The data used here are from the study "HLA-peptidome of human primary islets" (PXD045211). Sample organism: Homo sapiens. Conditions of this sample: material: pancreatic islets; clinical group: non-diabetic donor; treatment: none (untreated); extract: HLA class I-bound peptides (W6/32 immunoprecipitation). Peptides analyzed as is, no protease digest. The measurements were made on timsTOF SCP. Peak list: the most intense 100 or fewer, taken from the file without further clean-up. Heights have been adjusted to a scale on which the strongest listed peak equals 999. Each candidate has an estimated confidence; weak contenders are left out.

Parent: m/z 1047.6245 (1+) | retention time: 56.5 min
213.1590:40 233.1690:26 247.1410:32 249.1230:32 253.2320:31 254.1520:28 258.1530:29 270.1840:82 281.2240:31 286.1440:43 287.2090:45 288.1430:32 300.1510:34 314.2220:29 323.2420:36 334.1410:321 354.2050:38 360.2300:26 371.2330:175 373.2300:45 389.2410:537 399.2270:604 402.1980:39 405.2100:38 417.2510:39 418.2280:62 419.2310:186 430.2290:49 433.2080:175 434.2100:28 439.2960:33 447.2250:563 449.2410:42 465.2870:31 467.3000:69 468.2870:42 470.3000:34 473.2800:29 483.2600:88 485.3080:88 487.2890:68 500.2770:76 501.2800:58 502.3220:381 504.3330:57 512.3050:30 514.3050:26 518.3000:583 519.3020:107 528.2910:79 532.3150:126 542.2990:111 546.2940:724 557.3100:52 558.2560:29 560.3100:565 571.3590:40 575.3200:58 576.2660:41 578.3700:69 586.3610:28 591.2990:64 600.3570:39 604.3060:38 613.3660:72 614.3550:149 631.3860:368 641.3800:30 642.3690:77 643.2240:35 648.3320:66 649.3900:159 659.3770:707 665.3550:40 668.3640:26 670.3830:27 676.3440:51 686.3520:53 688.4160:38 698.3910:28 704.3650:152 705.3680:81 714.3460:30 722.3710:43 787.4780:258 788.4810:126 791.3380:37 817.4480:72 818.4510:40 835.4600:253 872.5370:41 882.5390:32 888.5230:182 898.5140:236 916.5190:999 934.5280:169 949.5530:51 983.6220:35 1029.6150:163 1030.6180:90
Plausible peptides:
- VLGEFLKEI [0.99]
Calculated monoisotopic mass: 1046.6012 Da; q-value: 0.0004; From protein: Protein VAC14 homolog (VAC14, Q08AM6); Order not fixed by the main ion series: V1-L2
Fragment annotation: 389.24 -> y_3, 502.32 -> y_4, 649.39 -> y_5, 835.46 -> y_7, 213.16 -> b_2, 270.18 -> b_3, 399.23 -> b_4, 546.29 -> b_5, 659.38 -> b_6, 787.48 -> b_7, 916.52 -> b_8, 371.23 -> y_3-18, 485.31 -> y_4-17, 631.39 -> y_5-18, 817.45 -> y_7-18, 528.29 -> b_5-18, 641.38 -> b_6-18, 898.51 -> b_8-18, 518.30 -> a_5, 888.52 -> a_8, 1029.62 -> prec-18, 300.15 -> int. LGE, 334.14 -> int. GEF, 447.23 -> int. LGEF, 519.30 -> a_5 M+1, 788.48 -> b_7 M+1, 818.45 -> y_7-18 M+1, 1030.62 -> prec-18 M+1